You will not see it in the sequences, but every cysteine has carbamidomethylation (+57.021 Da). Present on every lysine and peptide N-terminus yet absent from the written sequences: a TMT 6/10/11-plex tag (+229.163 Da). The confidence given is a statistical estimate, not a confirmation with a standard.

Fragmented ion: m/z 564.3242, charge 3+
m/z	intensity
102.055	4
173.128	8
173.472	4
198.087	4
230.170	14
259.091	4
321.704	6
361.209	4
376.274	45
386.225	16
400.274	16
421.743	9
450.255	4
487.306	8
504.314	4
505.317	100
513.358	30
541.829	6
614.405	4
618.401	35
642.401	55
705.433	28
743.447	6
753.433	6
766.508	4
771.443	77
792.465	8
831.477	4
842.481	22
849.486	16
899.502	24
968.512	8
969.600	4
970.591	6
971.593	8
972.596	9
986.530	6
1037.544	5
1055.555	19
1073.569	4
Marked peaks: 376.274: y1, 505.317: y2, 618.401: y3, 705.433: y4, 792.465: y5, 849.486: y6, 400.274: b2, 513.358: b3, 642.401: b4, 771.443: b5, 842.481: b6, 899.502: b7, 986.530: b8, 1073.569: b9, 487.306: y2-H2O, 831.477: y6-H2O, 753.433: b5-H2O, 1055.555: b9-H2O, 614.405: a4, 743.447: a5, 259.091: internal EE, 102.055: E immonium, 230.170: tag ion
Possible identities: {"AVLEEAGSSLEK": 0.99}
Modifications: only the fixed ones
Formula: C68[13C]8H129N15[15N]2O25
Precursor error: -2.8 ppm
Matched intensity: 83%
Bond coverage: 10 of 11
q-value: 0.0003
Taxon: Chaetomium thermophilum
Residues whose order the peaks leave open: A1-V2

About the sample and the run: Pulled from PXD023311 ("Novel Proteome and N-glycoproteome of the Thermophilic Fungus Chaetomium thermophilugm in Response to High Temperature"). The sample was prepared from Thermochaetoides thermophila. Sample conditions: strain: CGMCC 3.17990; material: mycelium; medium: CCM medium; time: 3 days growth; temperature: 30, 50 and 55 °C mixed in one TMT set; fraction: 11. The protease used was trypsin. MS instrument: Q Exactive Plus | fragmentation: HCD.